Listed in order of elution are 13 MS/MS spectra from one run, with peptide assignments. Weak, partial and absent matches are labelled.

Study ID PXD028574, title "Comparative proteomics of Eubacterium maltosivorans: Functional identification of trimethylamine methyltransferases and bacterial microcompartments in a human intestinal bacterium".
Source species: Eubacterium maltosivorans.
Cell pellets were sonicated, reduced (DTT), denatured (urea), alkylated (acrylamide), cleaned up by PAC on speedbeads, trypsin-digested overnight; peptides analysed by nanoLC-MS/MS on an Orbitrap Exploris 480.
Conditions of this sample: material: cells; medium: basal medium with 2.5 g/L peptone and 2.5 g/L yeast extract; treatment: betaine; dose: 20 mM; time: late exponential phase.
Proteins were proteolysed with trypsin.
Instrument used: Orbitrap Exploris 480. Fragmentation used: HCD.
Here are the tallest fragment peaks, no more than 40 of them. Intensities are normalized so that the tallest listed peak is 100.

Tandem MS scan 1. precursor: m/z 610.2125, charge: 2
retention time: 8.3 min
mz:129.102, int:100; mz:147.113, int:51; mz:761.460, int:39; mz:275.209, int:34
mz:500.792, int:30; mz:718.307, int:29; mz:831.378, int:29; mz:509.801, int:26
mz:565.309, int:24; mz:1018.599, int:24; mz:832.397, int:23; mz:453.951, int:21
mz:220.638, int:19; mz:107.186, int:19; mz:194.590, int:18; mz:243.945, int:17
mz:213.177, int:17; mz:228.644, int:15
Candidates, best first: no reliable match

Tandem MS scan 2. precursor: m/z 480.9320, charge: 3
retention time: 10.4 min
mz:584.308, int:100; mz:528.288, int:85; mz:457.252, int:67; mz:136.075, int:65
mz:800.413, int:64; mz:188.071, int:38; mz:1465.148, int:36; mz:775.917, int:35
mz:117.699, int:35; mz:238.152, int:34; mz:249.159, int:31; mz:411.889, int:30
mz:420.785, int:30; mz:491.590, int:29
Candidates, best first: {"KVVTQEDIANAPR": "90%"}
Explained intensity: 32%
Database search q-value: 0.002
Source protein: Glycerol kinase (CPZ25_008805, A0A4P9C7Q7)
Protein's organism: Eubacterium maltosivorans
Matched peaks: 457.252 (y4) | 528.288 (y5) | 800.413 (b7)

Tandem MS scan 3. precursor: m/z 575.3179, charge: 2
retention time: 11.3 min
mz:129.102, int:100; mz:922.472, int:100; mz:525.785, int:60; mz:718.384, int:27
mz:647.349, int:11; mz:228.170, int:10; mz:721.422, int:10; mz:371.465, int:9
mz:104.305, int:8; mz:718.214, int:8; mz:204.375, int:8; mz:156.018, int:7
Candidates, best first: {"VKGFATNIGSR": "90%"}
Explained intensity: 58%
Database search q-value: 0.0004
Source protein: Phosphoenolpyruvate-protein phosphotransferase (ptsP, A0A4P9CE02)
Protein's organism: Eubacterium maltosivorans
Matched peaks: 228.170 (b2) | 525.785 (y10^2) | 647.349 (y6) | 718.384 (b7) | 922.472 (y9)

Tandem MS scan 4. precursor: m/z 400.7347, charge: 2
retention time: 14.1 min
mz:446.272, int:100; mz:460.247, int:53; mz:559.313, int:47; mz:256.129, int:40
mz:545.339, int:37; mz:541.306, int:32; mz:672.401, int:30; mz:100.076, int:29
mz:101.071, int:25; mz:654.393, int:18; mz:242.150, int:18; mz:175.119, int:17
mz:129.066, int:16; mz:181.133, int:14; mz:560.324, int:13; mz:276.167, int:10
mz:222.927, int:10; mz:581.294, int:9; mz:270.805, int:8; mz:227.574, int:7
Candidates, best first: {"QLAAELR": "45%"}
Matched peaks: 101.071 (a1) | 175.119 (y1) | 242.150 (b2) | 541.306 (y5-18) | 559.313 (y5) | 654.393 (y6-18) | 672.401 (y6)

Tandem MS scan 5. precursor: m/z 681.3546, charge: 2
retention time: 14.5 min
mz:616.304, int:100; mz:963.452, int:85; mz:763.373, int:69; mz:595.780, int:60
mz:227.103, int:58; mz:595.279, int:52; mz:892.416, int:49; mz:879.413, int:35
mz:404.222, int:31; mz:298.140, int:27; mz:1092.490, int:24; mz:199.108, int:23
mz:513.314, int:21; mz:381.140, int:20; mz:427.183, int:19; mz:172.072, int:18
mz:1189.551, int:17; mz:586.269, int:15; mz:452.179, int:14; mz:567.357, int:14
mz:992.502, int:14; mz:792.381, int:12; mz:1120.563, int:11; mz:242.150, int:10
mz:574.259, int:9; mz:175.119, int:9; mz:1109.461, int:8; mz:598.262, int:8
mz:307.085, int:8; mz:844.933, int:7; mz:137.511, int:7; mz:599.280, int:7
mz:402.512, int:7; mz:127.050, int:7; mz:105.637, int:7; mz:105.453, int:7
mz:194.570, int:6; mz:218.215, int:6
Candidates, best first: {"AGIQLSATDTQTR": "90%"}
Explained intensity: 14%
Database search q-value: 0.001
Source protein: Gamma-glutamyl phosphate reductase (proA, A0A4P9CDB7)
Protein's organism: Eubacterium maltosivorans
Matched peaks: 175.119 (y1) | 242.150 (b3) | 404.222 (y3) | 792.381 (y7) | 879.413 (y8) | 992.502 (y9) | 1120.563 (y10)

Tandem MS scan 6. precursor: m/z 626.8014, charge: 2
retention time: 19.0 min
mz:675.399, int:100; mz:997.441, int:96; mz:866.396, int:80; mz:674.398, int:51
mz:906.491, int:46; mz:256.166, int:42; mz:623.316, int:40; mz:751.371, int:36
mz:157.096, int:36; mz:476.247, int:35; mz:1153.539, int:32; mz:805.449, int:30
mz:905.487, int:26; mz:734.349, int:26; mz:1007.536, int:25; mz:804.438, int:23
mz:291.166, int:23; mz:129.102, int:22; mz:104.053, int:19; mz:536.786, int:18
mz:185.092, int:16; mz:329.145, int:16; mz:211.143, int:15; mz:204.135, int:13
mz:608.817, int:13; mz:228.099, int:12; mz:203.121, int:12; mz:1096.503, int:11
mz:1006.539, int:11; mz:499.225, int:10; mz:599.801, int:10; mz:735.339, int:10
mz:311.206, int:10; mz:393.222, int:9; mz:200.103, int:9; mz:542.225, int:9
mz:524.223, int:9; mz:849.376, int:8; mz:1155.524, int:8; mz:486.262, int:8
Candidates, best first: {"VGVMDQFGQSGK": "99%"}
Explained intensity: 52%
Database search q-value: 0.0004
Source protein: Transketolase (CPZ25_010840, A0A4P9CAR2)
Protein's organism: Eubacterium maltosivorans
Matched peaks: 104.053 (M immonium) | 129.102 (a2) | 157.096 (b2) | 204.135 (y2) | 256.166 (b3) | 291.166 (y3) | 476.247 (y5) | 499.225 (y9^2) | 623.316 (y6) | 734.349 (y7-17) | 751.371 (y7) | 849.376 (y8-17) | 866.396 (y8) | 997.441 (y9) | 1096.503 (y10) | 1153.539 (y11)

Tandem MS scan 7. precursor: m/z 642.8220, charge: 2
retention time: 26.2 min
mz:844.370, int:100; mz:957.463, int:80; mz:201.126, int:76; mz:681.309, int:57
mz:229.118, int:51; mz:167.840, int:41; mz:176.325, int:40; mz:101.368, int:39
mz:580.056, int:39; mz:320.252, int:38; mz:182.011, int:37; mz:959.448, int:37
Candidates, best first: {"EVVLYEEEFK": "90%"}
Explained intensity: 57%
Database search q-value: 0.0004
Source protein: Peptidase M16 (CPZ25_006510, A0A4P9C6H6)
Protein's organism: Eubacterium maltosivorans
Matched peaks: 201.126 (a2) | 229.118 (b2) | 681.309 (y5) | 844.370 (y6) | 957.463 (y7)

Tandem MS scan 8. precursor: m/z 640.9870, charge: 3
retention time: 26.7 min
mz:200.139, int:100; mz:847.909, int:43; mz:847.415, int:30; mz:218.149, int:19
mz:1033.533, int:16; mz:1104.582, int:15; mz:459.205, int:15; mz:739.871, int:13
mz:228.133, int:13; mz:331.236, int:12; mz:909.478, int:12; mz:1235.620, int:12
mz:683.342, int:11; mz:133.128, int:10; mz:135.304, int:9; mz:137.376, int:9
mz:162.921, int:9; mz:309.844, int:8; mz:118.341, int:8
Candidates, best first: {"NITDLEMAAQDKEMIAK": "90%"}
Explained intensity: 71%
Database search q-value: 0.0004
Source protein: NADH-quinone oxidoreductase subunit NuoF (CPZ25_006595, A0A4P9C6A1)
Protein's organism: Eubacterium maltosivorans
Matched peaks: 200.139 (a2) | 218.149 (y2) | 228.133 (b2) | 331.236 (y3) | 847.415 (y15^2) | 847.909 (y15^2 isotope) | 1033.533 (y9) | 1104.582 (y10) | 1235.620 (y11)

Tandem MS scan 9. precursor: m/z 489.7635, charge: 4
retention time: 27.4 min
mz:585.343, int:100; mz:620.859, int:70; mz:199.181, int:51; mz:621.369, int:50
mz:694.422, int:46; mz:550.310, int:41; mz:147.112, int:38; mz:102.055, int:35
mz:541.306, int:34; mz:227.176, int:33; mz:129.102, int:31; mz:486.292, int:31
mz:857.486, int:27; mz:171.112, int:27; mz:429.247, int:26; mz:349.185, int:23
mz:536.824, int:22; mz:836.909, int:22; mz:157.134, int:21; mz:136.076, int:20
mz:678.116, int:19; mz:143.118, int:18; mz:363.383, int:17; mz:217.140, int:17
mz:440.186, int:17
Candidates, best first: {"LGLTEDDLELYGKYKAK": "90%"}
Explained intensity: 44%
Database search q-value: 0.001
Source protein: Formate--tetrahydrofolate ligase (fhs, A0A4P9C900)
Protein's organism: Eubacterium maltosivorans
Matched peaks: 102.055 (E immonium) | 129.102 (y1-18) | 136.076 (Y immonium) | 143.118 (a2) | 147.112 (y1) | 171.112 (b2) | 349.185 (internal YGK) | 429.247 (y7^2) | 541.306 (y9-18^2) | 550.310 (y9^2) | 694.422 (y6) | 857.486 (y7)

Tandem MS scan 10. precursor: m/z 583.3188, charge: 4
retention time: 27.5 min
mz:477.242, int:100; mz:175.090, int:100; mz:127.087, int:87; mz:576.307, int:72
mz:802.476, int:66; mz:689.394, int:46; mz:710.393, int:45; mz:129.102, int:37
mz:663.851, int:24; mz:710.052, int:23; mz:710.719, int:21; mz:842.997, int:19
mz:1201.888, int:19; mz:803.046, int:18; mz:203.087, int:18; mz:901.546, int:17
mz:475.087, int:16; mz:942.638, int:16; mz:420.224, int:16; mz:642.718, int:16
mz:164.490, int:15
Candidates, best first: {"AMSDAGLGKNELNKVILVGGSTR": "90%"}
Explained intensity: 62%
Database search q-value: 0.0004
Source protein: Chaperone protein DnaK (dnaK, A0A4P9CEY8)
Protein's organism: Eubacterium maltosivorans
Matched peaks: 175.090 (a2) | 203.087 (b2) | 420.224 (y4) | 477.242 (y5) | 576.307 (y6) | 642.718 (y19^3) | 689.394 (y7) | 710.052 (y21^3) | 802.476 (y8) | 842.997 (y16^2) | 901.546 (y9)

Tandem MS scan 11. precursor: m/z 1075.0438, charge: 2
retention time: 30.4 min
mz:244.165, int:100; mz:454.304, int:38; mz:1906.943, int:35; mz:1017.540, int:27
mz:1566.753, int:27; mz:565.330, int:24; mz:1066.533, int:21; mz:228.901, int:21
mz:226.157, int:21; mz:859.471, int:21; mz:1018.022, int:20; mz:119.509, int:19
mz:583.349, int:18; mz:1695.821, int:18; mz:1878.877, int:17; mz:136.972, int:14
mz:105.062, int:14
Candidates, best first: {"DRYLTPIFGTEASDEPLPK": "90%"}
Explained intensity: 65%
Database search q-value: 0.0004
Source protein: Glutamate decarboxylase (CPZ25_017700, A0A4P9CDW7)
Protein's organism: Eubacterium maltosivorans
Matched peaks: 226.157 (y2-18) | 244.165 (y2) | 454.304 (y4) | 565.330 (y5-18) | 583.349 (y5) | 859.471 (b7) | 1017.540 (y18^2) | 1066.533 (prec-17^2) | 1566.753 (b14)

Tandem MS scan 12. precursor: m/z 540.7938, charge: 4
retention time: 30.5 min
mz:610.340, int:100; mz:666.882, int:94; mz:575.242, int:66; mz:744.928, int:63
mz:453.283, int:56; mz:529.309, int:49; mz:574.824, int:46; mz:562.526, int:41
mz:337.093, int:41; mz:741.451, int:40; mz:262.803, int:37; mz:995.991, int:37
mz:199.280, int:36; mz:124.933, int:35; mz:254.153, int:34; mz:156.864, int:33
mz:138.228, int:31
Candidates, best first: {"METNVPGVLAAGDVRDKFLK": "90%"}
Explained intensity: 56%
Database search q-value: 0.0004
Source protein: FAD-binding protein (CPZ25_013410, A0A4P9CC13)
Protein's organism: Eubacterium maltosivorans
Matched peaks: 453.283 (y7^2) | 529.309 (y15^3) | 574.824 (y10^2) | 575.242 (b5) | 610.340 (y11^2) | 666.882 (y12^2) | 744.928 (y14^2)

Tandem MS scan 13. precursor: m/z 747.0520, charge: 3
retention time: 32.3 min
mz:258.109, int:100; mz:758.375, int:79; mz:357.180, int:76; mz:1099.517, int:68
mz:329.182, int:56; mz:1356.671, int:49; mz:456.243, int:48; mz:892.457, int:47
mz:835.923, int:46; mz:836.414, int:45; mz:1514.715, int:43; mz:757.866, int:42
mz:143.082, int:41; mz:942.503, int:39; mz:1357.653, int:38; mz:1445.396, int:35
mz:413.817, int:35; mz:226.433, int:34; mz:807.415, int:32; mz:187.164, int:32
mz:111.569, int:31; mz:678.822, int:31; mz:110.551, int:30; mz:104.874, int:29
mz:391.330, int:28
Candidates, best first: {"AADVVLGVSAGSIEELHDTVEK": "90%"}
Explained intensity: 57%
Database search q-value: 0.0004
Source protein: Acetyl-CoA synthase subunit gamma (CPZ25_018695, A0A4V1GMH0)
Protein's organism: Eubacterium maltosivorans
Matched peaks: 143.082 (b2) | 258.109 (b3) | 329.182 (a4) | 357.180 (b4) | 456.243 (b5) | 757.866 (y14^2) | 807.415 (y15^2) | 835.923 (y16^2) | 892.457 (y17^2) | 1099.517 (y9) | 1356.671 (y12) | 1514.715 (y14)